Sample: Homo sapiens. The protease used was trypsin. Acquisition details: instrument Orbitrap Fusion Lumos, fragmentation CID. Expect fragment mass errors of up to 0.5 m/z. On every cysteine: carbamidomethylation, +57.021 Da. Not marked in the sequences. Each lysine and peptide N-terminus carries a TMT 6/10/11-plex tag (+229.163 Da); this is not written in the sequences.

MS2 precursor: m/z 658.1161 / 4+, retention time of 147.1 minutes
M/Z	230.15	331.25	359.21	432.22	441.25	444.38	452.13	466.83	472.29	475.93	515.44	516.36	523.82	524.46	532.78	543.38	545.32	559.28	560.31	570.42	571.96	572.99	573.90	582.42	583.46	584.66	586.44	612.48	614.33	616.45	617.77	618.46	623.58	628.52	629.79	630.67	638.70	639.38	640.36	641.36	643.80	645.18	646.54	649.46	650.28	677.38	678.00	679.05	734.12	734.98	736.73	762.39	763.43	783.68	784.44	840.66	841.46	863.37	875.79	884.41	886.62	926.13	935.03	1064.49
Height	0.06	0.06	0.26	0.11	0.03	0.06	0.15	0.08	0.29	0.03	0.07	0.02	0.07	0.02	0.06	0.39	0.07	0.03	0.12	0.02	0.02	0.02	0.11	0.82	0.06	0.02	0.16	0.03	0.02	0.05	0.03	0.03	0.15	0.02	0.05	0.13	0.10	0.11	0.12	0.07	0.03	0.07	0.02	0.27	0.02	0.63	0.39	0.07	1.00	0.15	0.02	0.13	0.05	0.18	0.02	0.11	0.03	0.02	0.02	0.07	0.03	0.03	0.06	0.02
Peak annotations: 359.21 y1-NH3; 432.22 b6^2; 452.13 y9^3; 582.42 b9^2; 623.58 y14^3; 638.70 b10^2; 677.38 y9^2; 734.12 y10^2; 762.39 b5; 763.43 b5 13C; 783.68 y11^2; 840.66 y12^2; 863.37 b6; 1064.49 b8
Peptide call: ACDSVTSNVLPLLLEQFHK
Confidence: confident, 99%
Modified residues: only the fixed ones; Chemical formula: C112[13C]8H195N27[15N]2O34S; Calculated monoisotopic mass: 2628.4351 Da; Precursor mass error: +0.1 ppm; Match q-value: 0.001; Source protein: MMS19 nucleotide excision repair protein homolog (MMS19, Q96T76); Location: 385-403; Organism: Homo sapiens